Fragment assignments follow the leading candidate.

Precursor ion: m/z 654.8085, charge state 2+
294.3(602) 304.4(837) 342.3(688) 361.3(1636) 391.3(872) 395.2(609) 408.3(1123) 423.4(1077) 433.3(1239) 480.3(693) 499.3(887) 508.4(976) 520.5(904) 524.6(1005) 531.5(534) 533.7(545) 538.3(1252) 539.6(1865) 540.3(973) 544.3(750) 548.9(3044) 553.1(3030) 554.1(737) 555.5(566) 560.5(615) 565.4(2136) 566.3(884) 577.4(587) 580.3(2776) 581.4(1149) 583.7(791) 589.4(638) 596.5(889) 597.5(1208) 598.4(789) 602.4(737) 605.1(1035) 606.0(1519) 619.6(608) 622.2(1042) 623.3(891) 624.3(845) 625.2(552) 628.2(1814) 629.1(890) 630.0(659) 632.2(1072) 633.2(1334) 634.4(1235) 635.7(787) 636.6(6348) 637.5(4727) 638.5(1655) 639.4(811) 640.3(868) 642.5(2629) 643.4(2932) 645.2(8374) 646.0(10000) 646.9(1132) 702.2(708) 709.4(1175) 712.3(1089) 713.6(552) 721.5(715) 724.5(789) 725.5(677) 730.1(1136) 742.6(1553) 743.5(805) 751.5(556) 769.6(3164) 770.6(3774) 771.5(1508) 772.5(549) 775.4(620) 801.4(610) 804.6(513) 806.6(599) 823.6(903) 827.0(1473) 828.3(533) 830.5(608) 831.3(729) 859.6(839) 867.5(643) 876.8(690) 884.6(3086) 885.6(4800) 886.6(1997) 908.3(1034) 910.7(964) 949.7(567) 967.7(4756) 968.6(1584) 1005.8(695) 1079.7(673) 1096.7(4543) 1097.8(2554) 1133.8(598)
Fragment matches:
646.0	prec-H2O(2+)
967.7	y8
1096.7	y9
548.9	y9(2+)
580.3	y4
1097.8	y9 isotope
968.6	y8 isotope
433.3	y3
709.4	y5
581.4	y4 isotope
910.7	y7
823.6	y6
859.6	b8-NH3
304.4	y2
1005.8	b9
342.3	b3
806.6	y6-NH3
949.7	y8-H2O
Suggested sequence: VLEGSNEFEER (very high, 99%)
Precursor error: +2.4 ppm
Explained intensity: 26%
Backbone bonds with an ion: 8 of 10
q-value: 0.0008
Protein: Lipoxygenase (SELMODRAFT_437605, D8QNB6)
Protein positions: 1342-1352
Species: Selaginella moellendorffii

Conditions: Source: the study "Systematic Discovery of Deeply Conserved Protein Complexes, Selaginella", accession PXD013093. The origin of the sample is Selaginella moellendorffii. Experimental condition: run type: fraction series; material: green tissue; extract: native protein extract, size exclusion chromatography; fraction: SEC fraction 04. enzyme=trypsin. Run on Orbitrap Fusion Lumos. Fragment m/z values are accurate only to about 0.5.